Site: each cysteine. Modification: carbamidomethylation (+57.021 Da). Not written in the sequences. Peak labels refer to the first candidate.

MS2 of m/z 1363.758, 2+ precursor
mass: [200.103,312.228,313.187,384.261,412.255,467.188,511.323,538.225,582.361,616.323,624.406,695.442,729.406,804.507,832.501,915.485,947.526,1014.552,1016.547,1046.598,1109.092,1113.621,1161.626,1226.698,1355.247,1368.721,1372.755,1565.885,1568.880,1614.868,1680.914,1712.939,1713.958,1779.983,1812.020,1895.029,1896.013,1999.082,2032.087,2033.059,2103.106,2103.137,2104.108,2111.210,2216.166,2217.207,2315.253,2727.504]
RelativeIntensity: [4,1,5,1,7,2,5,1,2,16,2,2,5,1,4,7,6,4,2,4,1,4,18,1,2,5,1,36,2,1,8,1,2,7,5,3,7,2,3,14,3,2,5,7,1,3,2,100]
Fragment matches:
b(2): 200.103
internal-LVV: 312.228
b(3): 313.187
a(4): 384.261
b(4): 412.255
internal-HDVD: 467.188
b(5): 511.323
y(5): 616.323
b(6): 624.406
b(7): 695.442
y(6): 729.406
a(8): 804.507
b(8): 832.501
y(7): 915.485
b(9): 947.526
y(8): 1014.552
y(17)^2: 1016.547
b(10): 1046.598
y(9): 1113.621
b(11): 1161.626
y(10): 1226.698
precursor-NH3^2: 1355.247
y(13): 1565.885
y(14): 1680.914
b(16): 1712.939
y(15): 1779.983
b(17): 1812.020
y(17): 2032.087
y(18): 2103.106
y(18)+i: 2104.108
b(19): 2111.210
y(19): 2216.166
y(20): 2315.253
Interpretation: AQLVVIAHDVDPIEIVVWLPALCR
Certainty: high, 99%
Modifications: only the fixed ones
Chemical formula: C126H204N32O33S
Monoisotopic mass: 2725.4989 Da
Bonds covered: 16 of 23
From protein: 60S ribosomal protein L7a (NEMVEDRAFT_v1g236492, A7RN14)
Taxon: Nematostella vectensis
Measured neutral mass: 2725.501 Da
Residues whose order the peaks leave open: A1-Q2, P12-E14, P20-R24

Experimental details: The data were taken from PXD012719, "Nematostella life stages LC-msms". The sample was prepared from Nematostella vectensis. Cleavage enzyme: trypsin. The measurements were made on Q Exactive. Processing: isotope clusters collapsed and converted to charge 1; other peaks left as measured.